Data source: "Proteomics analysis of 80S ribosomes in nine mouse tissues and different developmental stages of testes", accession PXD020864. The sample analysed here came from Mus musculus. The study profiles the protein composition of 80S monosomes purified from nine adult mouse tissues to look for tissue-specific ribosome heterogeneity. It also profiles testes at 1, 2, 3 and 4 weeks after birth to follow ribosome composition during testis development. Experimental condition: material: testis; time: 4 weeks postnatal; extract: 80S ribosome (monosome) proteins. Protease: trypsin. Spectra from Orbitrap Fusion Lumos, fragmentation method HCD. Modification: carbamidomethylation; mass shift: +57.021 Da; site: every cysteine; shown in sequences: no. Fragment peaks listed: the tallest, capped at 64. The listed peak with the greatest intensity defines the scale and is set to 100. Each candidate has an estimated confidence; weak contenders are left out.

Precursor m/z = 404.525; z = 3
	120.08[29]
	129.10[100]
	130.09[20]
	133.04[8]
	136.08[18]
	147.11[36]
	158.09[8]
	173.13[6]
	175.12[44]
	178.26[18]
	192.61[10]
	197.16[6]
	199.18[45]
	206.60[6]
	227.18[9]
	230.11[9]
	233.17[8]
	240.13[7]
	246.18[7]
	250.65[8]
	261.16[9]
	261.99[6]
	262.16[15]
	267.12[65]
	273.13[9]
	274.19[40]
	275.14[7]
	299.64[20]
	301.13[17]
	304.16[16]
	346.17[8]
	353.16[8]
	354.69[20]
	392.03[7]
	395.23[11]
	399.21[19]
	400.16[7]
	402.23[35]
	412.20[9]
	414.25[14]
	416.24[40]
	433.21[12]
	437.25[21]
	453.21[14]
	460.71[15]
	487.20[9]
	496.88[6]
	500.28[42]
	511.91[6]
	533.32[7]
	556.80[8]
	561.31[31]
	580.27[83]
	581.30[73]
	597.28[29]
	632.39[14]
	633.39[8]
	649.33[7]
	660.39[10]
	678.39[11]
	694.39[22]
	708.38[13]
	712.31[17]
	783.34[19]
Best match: KYHADCYVR (0.99)
Calculated mass: 1210.5553 Da | Bond coverage: 7 of 8 | Neutral mass: 1210.553 Da
Ion assignments: 175.12 (y1), 274.19 (y2), 597.28 (y4), 437.25 (y3), 299.64 (b5-NH3++), 783.34 (y6), 136.08 (immonium Y), 712.31 (y5), 460.71 (y7++), 487.20 (int. YHAD), 412.20 (b3-NH3), 158.09 (y1-NH3), 133.04 (immonium C(cam)), 275.14 (b2-NH3), 206.60 (b3-NH3++)